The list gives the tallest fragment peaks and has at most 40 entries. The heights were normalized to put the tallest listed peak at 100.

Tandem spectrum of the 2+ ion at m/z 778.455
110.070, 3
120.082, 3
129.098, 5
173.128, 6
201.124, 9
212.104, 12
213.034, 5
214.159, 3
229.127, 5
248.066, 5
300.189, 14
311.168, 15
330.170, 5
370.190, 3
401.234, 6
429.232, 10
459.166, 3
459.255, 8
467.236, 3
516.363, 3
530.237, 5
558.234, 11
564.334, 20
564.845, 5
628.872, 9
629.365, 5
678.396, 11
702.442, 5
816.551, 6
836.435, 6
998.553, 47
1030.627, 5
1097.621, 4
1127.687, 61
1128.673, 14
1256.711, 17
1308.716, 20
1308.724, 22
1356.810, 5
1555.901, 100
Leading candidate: SIVEPSGALSVAGLKK, probability 90%
PTMs: none
Monoisotopic mass: 1554.8981 Da
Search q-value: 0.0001
Assigned peaks: 173.128: a2, 201.124: b2, 300.189: b3, 401.234: a4, 429.232: b4, 564.334: y12++, 628.872: y13++, 678.396: y14++, 702.442: y7, 836.435: b9-H2O, 1030.627: y11, 1127.687: y12, 1256.711: y13, 1555.901: parent

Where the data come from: Experimental condition: organism: Schwanniomyces etchellsii; strain: CECT 11406; material: yeast cells. Enzyme used for proteolysis: trypsin. Acquisition was done on TripleTOF 6600+.